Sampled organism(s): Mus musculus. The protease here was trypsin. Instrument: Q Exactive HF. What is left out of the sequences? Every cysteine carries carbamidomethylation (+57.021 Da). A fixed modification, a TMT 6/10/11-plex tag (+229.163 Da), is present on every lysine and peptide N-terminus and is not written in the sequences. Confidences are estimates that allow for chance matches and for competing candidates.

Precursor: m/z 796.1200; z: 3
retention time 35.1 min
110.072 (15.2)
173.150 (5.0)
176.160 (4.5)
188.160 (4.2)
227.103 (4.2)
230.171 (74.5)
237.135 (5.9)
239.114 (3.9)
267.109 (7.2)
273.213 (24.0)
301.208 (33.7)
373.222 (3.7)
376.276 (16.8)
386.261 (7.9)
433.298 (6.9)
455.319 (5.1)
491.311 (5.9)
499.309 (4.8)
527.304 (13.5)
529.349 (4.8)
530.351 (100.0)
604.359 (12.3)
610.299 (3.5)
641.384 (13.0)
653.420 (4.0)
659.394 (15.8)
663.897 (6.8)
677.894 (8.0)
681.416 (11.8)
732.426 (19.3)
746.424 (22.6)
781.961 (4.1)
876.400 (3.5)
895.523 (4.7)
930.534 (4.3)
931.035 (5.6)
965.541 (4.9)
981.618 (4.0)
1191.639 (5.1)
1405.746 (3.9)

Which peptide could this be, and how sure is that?
APEPKPEFHVHEPGK
Confidence: good, 90%
Other candidates: none

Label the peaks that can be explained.
110.07 immonium H, 227.10 PE internal, 230.17 tag ion, 237.14 HV internal, 239.11 HE-28 internal, 267.11 HE internal, 273.21 a1, 301.21 b1, 376.28 y1, 433.30 y2, 455.32 PK internal, 491.31 b5(2+), 499.31 a3, 527.30 b3, 530.35 y3, 604.36 b7(2+), 610.30 PEFHV internal, 641.38 y4-18, 659.39 y4, 677.89 b8(2+), 681.42 PEPK internal, 746.42 b9(2+), 895.52 y6, 930.53 y12(2+), 931.04 y12(2+) 13C, 965.54 PKPEFH internal, 981.62 b5, 1405.75 y10

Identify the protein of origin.
Titin (Ttn, A2ASS6), residues 1948 to 1962.

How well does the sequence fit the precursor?
By calculation the m/z is 796.1211, which means an error of -1.3 ppm.